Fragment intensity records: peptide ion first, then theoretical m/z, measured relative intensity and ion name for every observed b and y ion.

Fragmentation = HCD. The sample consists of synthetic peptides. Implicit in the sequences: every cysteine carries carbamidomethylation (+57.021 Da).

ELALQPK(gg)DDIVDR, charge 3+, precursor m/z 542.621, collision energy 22
175.119 = 1 = y1
243.134 = 4 = b2
290.146 = 2 = y2
314.171 = 2 = b3
389.214 = 10 = y3
487.749 = 3 = y7^2+
502.298 = 4 = y4
536.275 = 100 = y8^2+
555.314 = 2 = b5
600.304 = 13 = y9^2+
617.325 = 4 = y5
656.846 = 8 = y10^2+
692.365 = 21 = y11^2+
732.352 = 9 = y6
748.907 = 3 = y12^2+
1071.543 = 3 = y8

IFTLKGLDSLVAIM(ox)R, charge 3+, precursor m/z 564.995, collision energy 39
175.119 = 30 = y1
218.123 = 3 = y3^2+
261.160 = 27 = b2
303.176 = 3 = y5^2+
322.154 = 15 = y2
362.207 = 23 = b3
435.238 = 36 = y3
475.292 = 3 = b4
506.276 = 100 = y4
603.386 = 3 = b5
605.344 = 56 = y5
609.847 = 14 = y11^2+
660.408 = 6 = b6
666.389 = 3 = y12^2+
716.913 = 3 = y13^2+
718.428 = 6 = y6
773.492 = 6 = b7
790.447 = 3 = y14^2+
805.460 = 8 = y7
888.519 = 6 = b8
920.487 = 8 = y8
975.551 = 15 = b9
1033.571 = 3 = y9
1088.635 = 6 = b10
1090.593 = 18 = y10
1218.688 = 3 = y11

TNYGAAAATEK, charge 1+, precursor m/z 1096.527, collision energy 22
377.203 = 24 = y3
448.240 = 87 = y4
519.277 = 100 = y5
578.257 = 21 = b6
590.314 = 60 = y6
649.294 = 37 = b7
661.352 = 16 = y7
718.373 = 42 = y8
720.331 = 83 = b8
821.379 = 48 = b9
881.436 = 55 = y9
950.421 = 65 = b10

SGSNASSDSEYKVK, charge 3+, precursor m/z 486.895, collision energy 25
145.061 = 44 = b2
147.113 = 22 = y1
232.093 = 17 = b3
246.181 = 13 = y2
346.136 = 5 = b4
374.276 = 8 = y3
377.211 = 15 = y6^2+
417.173 = 14 = b5
478.240 = 37 = y8^2+
521.756 = 100 = y9^2+
537.340 = 20 = y4
557.275 = 70 = y10^2+
614.296 = 53 = y11^2+
657.812 = 85 = y12^2+
666.382 = 7 = y5
686.323 = 47 = y13^2+
753.414 = 9 = y6
868.441 = 7 = y7
955.473 = 14 = y8
1042.505 = 11 = y9